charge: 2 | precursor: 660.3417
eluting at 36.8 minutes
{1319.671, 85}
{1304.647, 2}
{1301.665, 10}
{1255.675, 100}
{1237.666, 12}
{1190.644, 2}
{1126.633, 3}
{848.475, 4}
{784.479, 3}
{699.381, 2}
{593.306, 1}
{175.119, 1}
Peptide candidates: {"EVQDRVM(ox)LTGR": 0.90}
PTMs: oxidation on M7; From protein: Protein yippee-like 5 (YPEL5, P62699); Protein's organism: Homo sapiens; Measured neutral mass: 1318.669 Da
Fragment ions: 1319.671 prec | 848.475 y(7) | 1126.633 y(10)-CH4SO | 784.479 y(7)-CH4SO | 1190.644 y(10) | 593.306 y(5) | 175.119 y(1)

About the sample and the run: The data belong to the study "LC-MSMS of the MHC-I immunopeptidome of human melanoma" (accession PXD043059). The sample is from Homo sapiens. Sample details: extract: MHC class I immunoprecipitated peptides. The peptides were analyzed without enzymatic digestion. The peptides were measured on orbitrap.